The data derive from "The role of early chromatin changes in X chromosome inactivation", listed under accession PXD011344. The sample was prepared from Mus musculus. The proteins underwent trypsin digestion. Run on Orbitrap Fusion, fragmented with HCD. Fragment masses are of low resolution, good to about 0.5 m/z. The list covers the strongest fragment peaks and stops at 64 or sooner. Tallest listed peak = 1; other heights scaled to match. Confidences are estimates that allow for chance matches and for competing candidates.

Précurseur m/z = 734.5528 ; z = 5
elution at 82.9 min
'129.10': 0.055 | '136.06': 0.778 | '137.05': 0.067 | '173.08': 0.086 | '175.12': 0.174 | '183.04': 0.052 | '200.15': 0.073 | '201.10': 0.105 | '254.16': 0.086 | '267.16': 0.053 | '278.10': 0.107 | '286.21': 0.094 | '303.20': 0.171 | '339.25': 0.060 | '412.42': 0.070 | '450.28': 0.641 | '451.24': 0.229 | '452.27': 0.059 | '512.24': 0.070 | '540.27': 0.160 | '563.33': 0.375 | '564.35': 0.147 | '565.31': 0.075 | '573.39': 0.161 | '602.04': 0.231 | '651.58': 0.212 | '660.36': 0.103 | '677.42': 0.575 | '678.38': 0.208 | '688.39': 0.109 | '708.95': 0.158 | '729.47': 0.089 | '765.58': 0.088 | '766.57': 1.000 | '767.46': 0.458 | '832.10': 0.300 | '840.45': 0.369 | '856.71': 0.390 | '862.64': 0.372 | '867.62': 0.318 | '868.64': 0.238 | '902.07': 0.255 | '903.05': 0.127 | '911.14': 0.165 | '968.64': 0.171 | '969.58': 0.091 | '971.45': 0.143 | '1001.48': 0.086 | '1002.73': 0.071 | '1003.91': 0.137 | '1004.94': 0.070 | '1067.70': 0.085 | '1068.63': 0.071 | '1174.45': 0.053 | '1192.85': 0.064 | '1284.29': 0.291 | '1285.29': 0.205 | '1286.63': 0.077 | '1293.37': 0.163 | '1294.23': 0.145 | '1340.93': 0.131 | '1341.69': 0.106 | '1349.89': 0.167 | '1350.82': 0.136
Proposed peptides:
* VTAMHPLHEEGVDDMASLAELHGGSIMYNLFQR: 0.99
PTMs: none
Chemical formula: C159H246N44O50S3
Calculated monoisotopic mass: 3667.7222 Da
Precursor error: +1.5 ppm
Backbone bonds with an ion: 20 of 32
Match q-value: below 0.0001
Neutral mass: 3667.728 Da
Peak annotations: 175.12 (y(1)+), 303.20 (y(2)+), 450.28 (y(3)+), 563.33 (y(4)+), 677.42 (y(5)+), 339.25 (y(5)++), 840.45 (y(6)+), 971.45 (y(7)+), 968.64 (y(17)++), 1003.91 (y(18)++), 201.10 (b(2)+), 540.27 (b(5)+), 573.39 (b(10)++), 602.04 (b(11)++), 651.58 (b(12)++), 708.95 (b(13)++), 766.57 (b(14)++), 832.10 (b(15)++), 867.62 (b(16)++), 911.14 (b(17)++), 1067.70 (b(20)++), 1192.85 (b(22)++), 1293.37 (b(25)++), 862.64 (b(25)+++), 1349.89 (b(26)++), 286.21 (y(2)-NH3+), 660.36 (y(5)-NH3+), 183.04 (b(2)-H2O+), 254.16 (b(3)-H2O+), 902.07 (b(17)-H2O++), 1284.29 (b(25)-H2O++), 1340.93 (b(26)-H2O++), 173.08 (a(2)+), 512.24 (a(5)+), 136.06 (Y immonium), 451.24 (y(3)+ isotope), 564.35 (y(4)+ isotope), 678.38 (y(5)+ isotope)